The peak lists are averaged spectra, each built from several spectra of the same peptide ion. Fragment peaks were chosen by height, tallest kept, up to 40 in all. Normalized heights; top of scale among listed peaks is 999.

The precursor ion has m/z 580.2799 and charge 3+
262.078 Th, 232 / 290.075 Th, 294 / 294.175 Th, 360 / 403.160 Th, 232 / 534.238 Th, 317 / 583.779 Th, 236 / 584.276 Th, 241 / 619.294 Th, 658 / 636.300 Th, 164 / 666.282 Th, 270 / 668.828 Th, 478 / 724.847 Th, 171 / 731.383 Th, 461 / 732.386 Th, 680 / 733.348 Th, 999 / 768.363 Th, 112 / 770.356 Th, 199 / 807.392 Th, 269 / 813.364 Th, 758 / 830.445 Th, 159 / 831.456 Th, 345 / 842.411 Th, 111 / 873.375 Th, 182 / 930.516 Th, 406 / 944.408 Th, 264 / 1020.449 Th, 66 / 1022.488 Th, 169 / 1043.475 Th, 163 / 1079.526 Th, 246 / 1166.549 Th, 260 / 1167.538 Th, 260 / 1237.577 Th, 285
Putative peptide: IC(+57.02)EVASGSLRPC(+57.02)DFK (firm)
Chemical formula: C73H119N21O24S2
Monoisotopic mass: 1737.8178 Da
Bond coverage: 9 of 14
Stretches of unproven order: S8-R10, P11-D13, F14-K15
Fragment matches: 733.348 y13 2+; 813.364 y14 2+; 619.294 y11 2+; 668.828 y12 2+; 294.175 y2; 290.075 internal C(+57.02)E; 1237.577 y11; 666.282 y5; 1166.549 y10; 1167.538 y10 iso1; 1079.526 y9; 584.276 y10 2+ iso1; 583.779 y10 2+; 403.160 b3; 262.078 internal C(+57.02)E-CO; 724.847 y13-NH3 2+; 1022.488 y8

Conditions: The sample was prepared from Zea mays. Fragment ions were generated by CID.